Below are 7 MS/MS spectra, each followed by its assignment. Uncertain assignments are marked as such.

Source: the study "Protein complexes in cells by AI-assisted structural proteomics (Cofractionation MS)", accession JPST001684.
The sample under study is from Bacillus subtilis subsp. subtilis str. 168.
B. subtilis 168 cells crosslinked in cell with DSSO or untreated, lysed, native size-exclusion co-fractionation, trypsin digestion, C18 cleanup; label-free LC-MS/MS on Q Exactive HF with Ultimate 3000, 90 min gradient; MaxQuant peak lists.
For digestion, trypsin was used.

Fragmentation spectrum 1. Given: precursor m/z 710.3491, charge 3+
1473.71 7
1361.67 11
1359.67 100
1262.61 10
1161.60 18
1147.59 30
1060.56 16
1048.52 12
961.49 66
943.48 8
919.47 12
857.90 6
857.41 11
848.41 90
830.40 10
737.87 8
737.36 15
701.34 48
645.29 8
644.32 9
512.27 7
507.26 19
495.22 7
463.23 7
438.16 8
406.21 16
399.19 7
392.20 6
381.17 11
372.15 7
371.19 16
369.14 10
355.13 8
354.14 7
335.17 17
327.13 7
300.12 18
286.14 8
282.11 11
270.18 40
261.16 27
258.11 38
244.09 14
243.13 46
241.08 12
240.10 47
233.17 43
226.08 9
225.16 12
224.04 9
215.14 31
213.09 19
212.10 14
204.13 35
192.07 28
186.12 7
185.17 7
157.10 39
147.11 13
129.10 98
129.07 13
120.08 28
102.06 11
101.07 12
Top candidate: GVIEQENPDSVIFGHTAMGK
Posterior probability: 99%
Share of listed intensity explained: 83% | Bond coverage: 16 of 19 | From protein: Electron transfer flavoprotein subunit alpha (etfA, P94551) | Position in protein: 82-101 | Protein's organism: Bacillus subtilis
Peaks accounted for:
1473.71 7 (y14+)
1361.67 11 (unknown)
1359.67 100 (y13+)
1262.61 10 (y12+)
1161.60 18 (unknown)
1147.59 30 (y11+)
1060.56 16 (y10+)
1048.52 12 (unknown)
961.49 66 (y9+)
943.48 8 (y9-H2O+)
919.47 12 (unknown)
857.90 6 (unknown)
857.41 11 (unknown)
848.41 90 (y8+)
830.40 10 (y8-H2O+)
737.87 8 (unknown)
737.36 15 (y14++)
701.34 48 (y7+)
645.29 8 (unknown)
644.32 9 (y6+)
512.27 7 (int. PDSVI)
507.26 19 (y5+)
495.22 7 (unknown)
463.23 7 (unknown)
438.16 8 (unknown)
406.21 16 (y4+)
399.19 7 (int. PDSV)
392.20 6 (unknown)
381.17 11 (unknown)
372.15 7 (int. QEN)
371.19 16 (int. IEQ)
369.14 10 (unknown)
355.13 8 (unknown)
354.14 7 (int. QEN-H2O)
335.17 17 (y3+)
327.13 7 (int. NPD)
300.12 18 (int. PDS)
286.14 8 (unknown)
282.11 11 (int. PDS-H2O)
270.18 40 (b3+)
261.16 27 (int. IF)
258.11 38 (int. EQ)
244.09 14 (int. EN)
243.13 46 (int. IE)
241.08 12 (unknown)
240.10 47 (int. EQ-H2O)
233.17 43 (int. IF-CO)
226.08 9 (int. EN-H2O)
225.16 12 (unknown)
224.04 9 (unknown)
215.14 31 (int. IE-CO)
213.09 19 (int. PD)
212.10 14 (int. NP)
204.13 35 (y2+)
192.07 28 (unknown)
186.12 7 (y2-H2O+)
185.17 7 (unknown)
157.10 39 (b2+)
147.11 13 (y1+)
129.10 98 (a2+)
129.07 13 (unknown)
120.08 28 (immonium F)
102.06 11 (immonium E)
101.07 12 (immonium Q)

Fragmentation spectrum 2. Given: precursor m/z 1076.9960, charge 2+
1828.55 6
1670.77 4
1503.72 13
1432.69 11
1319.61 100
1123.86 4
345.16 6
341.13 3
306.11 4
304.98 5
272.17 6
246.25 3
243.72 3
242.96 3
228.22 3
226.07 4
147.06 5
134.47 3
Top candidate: SSMAC[+71.0371]VALPTC[+71.0371]GLAMAEAER
Posterior probability: 60%
Peaks accounted for:
1828.55 6 (unknown)
1670.77 4 (unknown)
1503.72 13 (y14+)
1432.69 11 (y13+)
1319.61 100 (y12+)
1123.86 4 (unknown)
345.16 6 (int. AC[+71.0371]V)
341.13 3 (unknown)
306.11 4 (b3+)
304.98 5 (unknown)
272.17 6 (unknown)
246.25 3 (unknown)
243.72 3 (unknown)
242.96 3 (unknown)
228.22 3 (unknown)
226.07 4 (unknown)
147.06 5 (unknown)
134.47 3 (unknown)

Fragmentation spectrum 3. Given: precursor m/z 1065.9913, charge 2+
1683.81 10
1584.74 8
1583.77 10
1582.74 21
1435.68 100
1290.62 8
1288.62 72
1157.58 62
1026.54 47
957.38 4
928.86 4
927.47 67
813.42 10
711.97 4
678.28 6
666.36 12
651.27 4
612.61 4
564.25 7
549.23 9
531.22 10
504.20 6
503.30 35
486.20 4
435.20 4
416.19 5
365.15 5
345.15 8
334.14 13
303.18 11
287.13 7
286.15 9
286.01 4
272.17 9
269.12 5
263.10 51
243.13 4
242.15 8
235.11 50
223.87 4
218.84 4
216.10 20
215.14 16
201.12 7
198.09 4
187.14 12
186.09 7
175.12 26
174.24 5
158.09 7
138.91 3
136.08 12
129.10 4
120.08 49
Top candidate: DFANTFFMMVNFYSIQR
Posterior probability: 99%
Share of listed intensity explained: 83% | Bond coverage: 14 of 16 | From protein: Ribonucleoside-diphosphate reductase subunit alpha (nrdE, P50620) | Position in protein: 486-502 | Protein's organism: Bacillus subtilis
Peaks accounted for:
1683.81 10 (y13+)
1584.74 8 (unknown)
1583.77 10 (unknown)
1582.74 21 (y12+)
1435.68 100 (y11+)
1290.62 8 (unknown)
1288.62 72 (y10+)
1157.58 62 (y9+)
1026.54 47 (y8+)
957.38 4 (b8-NH3+)
928.86 4 (unknown)
927.47 67 (y7+)
813.42 10 (y6+)
711.97 4 (unknown)
678.28 6 (unknown)
666.36 12 (y5+)
651.27 4 (unknown)
612.61 4 (unknown)
564.25 7 (unknown)
549.23 9 (b5+)
531.22 10 (b5-H2O+)
504.20 6 (unknown)
503.30 35 (y4+)
486.20 4 (unknown)
435.20 4 (unknown)
416.19 5 (unknown)
365.15 5 (unknown)
345.15 8 (unknown)
334.14 13 (b3+)
303.18 11 (y2+)
287.13 7 (int. ANT)
286.15 9 (y2-NH3+)
286.01 4 (unknown)
272.17 9 (unknown)
269.12 5 (int. ANT-H2O)
263.10 51 (b2+)
243.13 4 (unknown)
242.15 8 (int. IQ)
235.11 50 (a2+)
223.87 4 (unknown)
218.84 4 (unknown)
216.10 20 (int. NT)
215.14 16 (unknown)
201.12 7 (int. SI)
198.09 4 (int. NT-H2O)
187.14 12 (unknown)
186.09 7 (int. AN)
175.12 26 (y1+)
174.24 5 (unknown)
158.09 7 (y1-NH3+)
138.91 3 (unknown)
136.08 12 (immonium Y)
129.10 4 (unknown)
120.08 49 (immonium F)

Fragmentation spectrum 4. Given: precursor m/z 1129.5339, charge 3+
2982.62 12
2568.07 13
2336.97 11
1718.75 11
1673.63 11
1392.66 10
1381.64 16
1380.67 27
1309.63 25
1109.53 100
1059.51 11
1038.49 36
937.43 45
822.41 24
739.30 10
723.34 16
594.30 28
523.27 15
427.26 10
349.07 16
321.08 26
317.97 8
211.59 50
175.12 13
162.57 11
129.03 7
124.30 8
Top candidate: GIENVEFAAGAPSLM[Oxidation]MGDSLASIATDVEAANYR
Posterior probability: 45%
Close rivals: GIENVEFAAGAPSLMM[Oxidation]GDSLASIATDVEAANYR, 45%
The doubt is over which residue is modified.
From protein: Malonate-semialdehyde dehydrogenase (iolA, P42412) | Position in protein: 108-140 | Protein's organism: Bacillus subtilis
Peaks accounted for (top candidate):
2982.62 12 (unknown)
2568.07 13 (unknown)
2336.97 11 (unknown)
1718.75 11 (unknown)
1673.63 11 (unknown)
1392.66 10 (unknown)
1381.64 16 (unknown)
1380.67 27 (y13+)
1309.63 25 (y12+)
1109.53 100 (y10+)
1059.51 11 (b11+)
1038.49 36 (y9+)
937.43 45 (y8+)
822.41 24 (y7+)
739.30 10 (unknown)
723.34 16 (y6+)
594.30 28 (y5+)
523.27 15 (y4+)
427.26 10 (unknown)
349.07 16 (unknown)
321.08 26 (unknown)
317.97 8 (unknown)
211.59 50 (unknown)
175.12 13 (y1+)
162.57 11 (unknown)
129.03 7 (unknown)
124.30 8 (unknown)

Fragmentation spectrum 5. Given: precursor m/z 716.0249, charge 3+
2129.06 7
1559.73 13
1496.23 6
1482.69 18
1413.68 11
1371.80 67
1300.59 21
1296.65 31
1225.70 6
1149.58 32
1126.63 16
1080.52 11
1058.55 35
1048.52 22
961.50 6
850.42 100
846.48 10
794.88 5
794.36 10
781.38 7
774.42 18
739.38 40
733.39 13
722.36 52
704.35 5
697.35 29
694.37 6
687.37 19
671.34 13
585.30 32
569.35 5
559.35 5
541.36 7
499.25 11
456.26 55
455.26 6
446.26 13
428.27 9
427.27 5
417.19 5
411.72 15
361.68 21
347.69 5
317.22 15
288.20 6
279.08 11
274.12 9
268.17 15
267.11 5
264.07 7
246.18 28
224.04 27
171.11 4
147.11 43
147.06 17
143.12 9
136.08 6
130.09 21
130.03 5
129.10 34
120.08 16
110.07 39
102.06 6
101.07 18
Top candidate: RIADEHQFTSDLC[+71.0371]IEAVK
Posterior probability: 90%
From protein: Beta-ketoacyl-[acyl-carrier-protein] synthase III 2 (fabHB, O07600) | Position in protein: 44-61 | Protein's organism: Bacillus subtilis
Peaks accounted for:
2129.06 7 (unknown)
1559.73 13 (unknown)
1496.23 6 (unknown)
1482.69 18 (unknown)
1413.68 11 (b12+)
1371.80 67 (unknown)
1300.59 21 (b11+)
1296.65 31 (y11+)
1225.70 6 (unknown)
1149.58 32 (y10+)
1126.63 16 (unknown)
1080.52 11 (b9-H2O+)
1058.55 35 (unknown)
1048.52 22 (y9+)
961.50 6 (y8+)
850.42 100 (b7+)
846.48 10 (y7+)
794.88 5 (unknown)
794.36 10 (b13++)
781.38 7 (y13++)
774.42 18 (unknown)
739.38 40 (unknown)
733.39 13 (y6+)
722.36 52 (b6+)
704.35 5 (b6-H2O+)
697.35 29 (unknown)
694.37 6 (a6+)
687.37 19 (unknown)
671.34 13 (unknown)
585.30 32 (b5+)
569.35 5 (unknown)
559.35 5 (y5+)
541.36 7 (unknown)
499.25 11 (b8++)
456.26 55 (b4+)
455.26 6 (unknown)
446.26 13 (y4+)
428.27 9 (unknown)
427.27 5 (unknown)
417.19 5 (unknown)
411.72 15 (unknown)
361.68 21 (b6++)
347.69 5 (unknown)
317.22 15 (y3+)
288.20 6 (unknown)
279.08 11 (unknown)
274.12 9 (unknown)
268.17 15 (unknown)
267.11 5 (int. EH)
264.07 7 (unknown)
246.18 28 (y2+)
224.04 27 (unknown)
171.11 4 (int. AV)
147.11 43 (y1+)
147.06 17 (unknown)
143.12 9 (int. AV-CO)
136.08 6 (unknown)
130.09 21 (y1-NH3+)
130.03 5 (unknown)
129.10 34 (y1-H2O+)
120.08 16 (immonium F)
110.07 39 (immonium H)
102.06 6 (immonium E)
101.07 18 (immonium Q)

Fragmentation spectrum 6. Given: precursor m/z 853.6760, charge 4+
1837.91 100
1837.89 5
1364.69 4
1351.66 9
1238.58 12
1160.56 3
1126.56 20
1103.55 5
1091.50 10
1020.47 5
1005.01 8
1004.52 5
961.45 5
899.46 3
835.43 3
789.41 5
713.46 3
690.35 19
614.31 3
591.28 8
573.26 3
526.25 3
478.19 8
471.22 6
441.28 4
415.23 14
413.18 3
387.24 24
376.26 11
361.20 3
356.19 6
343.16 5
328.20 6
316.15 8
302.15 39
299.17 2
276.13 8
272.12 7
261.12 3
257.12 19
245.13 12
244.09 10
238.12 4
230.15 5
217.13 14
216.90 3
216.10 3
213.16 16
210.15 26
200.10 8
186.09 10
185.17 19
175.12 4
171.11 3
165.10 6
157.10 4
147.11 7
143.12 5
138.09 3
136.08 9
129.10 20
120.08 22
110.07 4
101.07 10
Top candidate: FQSDIVVGDAQPFGIPSAYGGPHC[+71.0371]GFFAVTKK
Posterior probability: 90%
From protein: Probable glycine dehydrogenase (decarboxylating) subunit 1 (gcvPA, P54376) | Position in protein: 255-286 | Protein's organism: Bacillus subtilis
Peaks accounted for:
1837.91 100 (y17+)
1837.89 5 (unknown)
1364.69 4 (unknown)
1351.66 9 (unknown)
1238.58 12 (unknown)
1160.56 3 (b11+)
1126.56 20 (y21++)
1103.55 5 (unknown)
1091.50 10 (unknown)
1020.47 5 (unknown)
1005.01 8 (unknown)
1004.52 5 (y19++)
961.45 5 (b9+)
899.46 3 (unknown)
835.43 3 (unknown)
789.41 5 (b7+)
713.46 3 (unknown)
690.35 19 (b6+)
614.31 3 (unknown)
591.28 8 (b5+)
573.26 3 (b5-H2O+)
526.25 3 (unknown)
478.19 8 (b4+)
471.22 6 (unknown)
441.28 4 (unknown)
415.23 14 (unknown)
413.18 3 (unknown)
387.24 24 (unknown)
376.26 11 (y3+)
361.20 3 (unknown)
356.19 6 (unknown)
343.16 5 (int. VGDA)
328.20 6 (unknown)
316.15 8 (int. SDI)
302.15 39 (int. PFG)
299.17 2 (unknown)
276.13 8 (b2+)
272.12 7 (int. VGD)
261.12 3 (unknown)
257.12 19 (unknown)
245.13 12 (unknown)
244.09 10 (int. GDA)
238.12 4 (unknown)
230.15 5 (unknown)
217.13 14 (unknown)
216.90 3 (unknown)
216.10 3 (unknown)
213.16 16 (unknown)
210.15 26 (unknown)
200.10 8 (unknown)
186.09 10 (unknown)
185.17 19 (unknown)
175.12 4 (unknown)
171.11 3 (unknown)
165.10 6 (unknown)
157.10 4 (unknown)
147.11 7 (y1+)
143.12 5 (unknown)
138.09 3 (unknown)
136.08 9 (immonium Y)
129.10 20 (y1-H2O+)
120.08 22 (immonium F)
110.07 4 (immonium H)
101.07 10 (immonium Q)

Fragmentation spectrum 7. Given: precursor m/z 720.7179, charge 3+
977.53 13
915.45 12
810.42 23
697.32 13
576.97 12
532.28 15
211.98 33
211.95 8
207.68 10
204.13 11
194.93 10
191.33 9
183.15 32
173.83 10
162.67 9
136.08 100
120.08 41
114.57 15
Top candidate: LHPSDFIYPIFVVEGLEGK
Posterior probability: 60%
Peaks accounted for:
977.53 13 (y9+)
915.45 12 (unknown)
810.42 23 (b7+)
697.32 13 (b6+)
576.97 12 (unknown)
532.28 15 (unknown)
211.98 33 (unknown)
211.95 8 (unknown)
207.68 10 (unknown)
204.13 11 (y2+)
194.93 10 (unknown)
191.33 9 (unknown)
183.15 32 (unknown)
173.83 10 (unknown)
162.67 9 (unknown)
136.08 100 (immonium Y)
120.08 41 (immonium F)
114.57 15 (unknown)